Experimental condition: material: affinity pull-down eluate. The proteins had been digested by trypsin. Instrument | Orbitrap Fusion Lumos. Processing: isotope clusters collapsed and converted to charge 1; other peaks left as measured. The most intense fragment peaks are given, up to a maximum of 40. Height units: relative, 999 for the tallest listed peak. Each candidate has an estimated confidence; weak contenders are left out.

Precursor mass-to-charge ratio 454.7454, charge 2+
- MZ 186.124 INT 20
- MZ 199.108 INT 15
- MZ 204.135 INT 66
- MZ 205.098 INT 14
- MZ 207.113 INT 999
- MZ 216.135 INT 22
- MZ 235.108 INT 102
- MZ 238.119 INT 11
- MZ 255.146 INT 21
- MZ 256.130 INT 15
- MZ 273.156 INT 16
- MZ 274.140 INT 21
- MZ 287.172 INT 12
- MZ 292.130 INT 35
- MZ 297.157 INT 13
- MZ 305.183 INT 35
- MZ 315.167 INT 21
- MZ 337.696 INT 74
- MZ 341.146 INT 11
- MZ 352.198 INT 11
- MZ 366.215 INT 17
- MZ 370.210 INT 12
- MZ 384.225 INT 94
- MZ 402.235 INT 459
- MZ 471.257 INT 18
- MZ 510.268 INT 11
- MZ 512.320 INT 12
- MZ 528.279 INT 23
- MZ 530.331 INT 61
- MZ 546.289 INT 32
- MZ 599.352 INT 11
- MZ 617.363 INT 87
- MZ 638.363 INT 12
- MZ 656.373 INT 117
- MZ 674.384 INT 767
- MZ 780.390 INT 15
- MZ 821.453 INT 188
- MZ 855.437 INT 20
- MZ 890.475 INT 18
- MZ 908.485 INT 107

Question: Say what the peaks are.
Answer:
* 204.135 = y_2+ +GK
* 305.183 = y_3+ +T
* 402.235 = y_4+ +P
* 530.331 = y_5+ +K
* 617.363 = y_6+ +S
* 674.384 = y_7+ +G
* 337.696 = y_7++
* 821.453 = y_8+ +F
* 235.108 = b_2+ +SF
* 292.130 = b_3+ +G
* 186.124 = y_2-H2O+
* 287.172 = y_3-H2O+
* 384.225 = y_4-H2O+
* 512.320 = y_5-H2O+
* 599.352 = y_6-H2O+
* 656.373 = y_7-H2O+
* 207.113 = a_2+
* 908.485 = precursor+
* 199.108 = int PT
* 205.098 = int FG
* 216.135 = int SK
* 238.119 = int PTG-H2O
* 255.146 = int GSK-H2O
* 256.130 = int PTG
* 273.156 = int GSK
* 370.210 = int GSKP

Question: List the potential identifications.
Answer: SFGSKPTGK (secure, 99%)

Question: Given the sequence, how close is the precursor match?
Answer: The error is -0.1 ppm relative to the theoretical m/z of 454.7454.

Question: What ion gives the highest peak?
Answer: m/z 207.113 is due to a_2+, that is, the first 2 residues (SF), charge 1+, minus CO.

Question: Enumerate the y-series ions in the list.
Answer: y2, y3, y4, y5, y6, y7 and y8.

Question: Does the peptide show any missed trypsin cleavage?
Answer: None.